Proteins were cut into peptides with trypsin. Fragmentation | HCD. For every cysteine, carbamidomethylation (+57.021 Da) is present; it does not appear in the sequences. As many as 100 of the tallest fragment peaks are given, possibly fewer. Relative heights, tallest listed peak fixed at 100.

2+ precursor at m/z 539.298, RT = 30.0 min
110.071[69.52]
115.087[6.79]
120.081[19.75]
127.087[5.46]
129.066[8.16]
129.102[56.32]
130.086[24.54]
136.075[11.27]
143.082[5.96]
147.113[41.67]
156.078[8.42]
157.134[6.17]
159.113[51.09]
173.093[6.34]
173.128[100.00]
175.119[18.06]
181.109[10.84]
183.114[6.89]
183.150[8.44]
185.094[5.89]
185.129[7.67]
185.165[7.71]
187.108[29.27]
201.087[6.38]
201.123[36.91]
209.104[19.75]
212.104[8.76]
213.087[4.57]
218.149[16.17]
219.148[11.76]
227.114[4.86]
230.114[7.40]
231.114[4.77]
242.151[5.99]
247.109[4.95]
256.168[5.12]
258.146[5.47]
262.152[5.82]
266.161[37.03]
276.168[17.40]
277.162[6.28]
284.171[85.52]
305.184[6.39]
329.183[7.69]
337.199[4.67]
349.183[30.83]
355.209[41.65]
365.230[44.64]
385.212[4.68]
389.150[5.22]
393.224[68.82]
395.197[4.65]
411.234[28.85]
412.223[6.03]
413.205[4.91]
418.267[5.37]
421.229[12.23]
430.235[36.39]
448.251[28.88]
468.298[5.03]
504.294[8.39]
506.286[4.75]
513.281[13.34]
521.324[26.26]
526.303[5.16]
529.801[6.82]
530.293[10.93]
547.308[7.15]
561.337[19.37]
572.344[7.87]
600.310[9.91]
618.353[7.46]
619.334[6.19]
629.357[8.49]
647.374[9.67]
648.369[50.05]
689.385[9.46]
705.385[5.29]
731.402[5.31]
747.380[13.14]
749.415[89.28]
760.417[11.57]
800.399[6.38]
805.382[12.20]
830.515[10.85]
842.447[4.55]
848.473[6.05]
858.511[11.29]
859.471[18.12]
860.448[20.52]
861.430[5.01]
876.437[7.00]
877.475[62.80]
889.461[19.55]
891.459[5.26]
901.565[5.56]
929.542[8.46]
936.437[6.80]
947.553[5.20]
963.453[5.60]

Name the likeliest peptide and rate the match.
SLQTSLVSSR
Conf.: firm
Other possibilities: none close

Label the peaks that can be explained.
a2+ = 173.128, y1+ = 175.119, b2-H2O+ = 183.114, b2+ = 201.123, y2+ = 262.152, b3+ = 329.183, y3+ = 349.183, b4-H2O+ = 412.223, b4-NH3+ = 413.205, b4+ = 430.235, y4+ = 448.251, precursor-H2O++ = 530.293, y5+ = 561.337, y6+ = 648.369, y7-H2O+ = 731.402, y7+ = 749.415, y8-H2O+ = 859.471, y8-NH3+ = 860.448, y8+ = 877.475

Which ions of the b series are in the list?
b2, b3 and b4.

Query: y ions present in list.
y1, y2, y3, y4, y5, y6, y7 and y8.

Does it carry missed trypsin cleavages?
None were missed.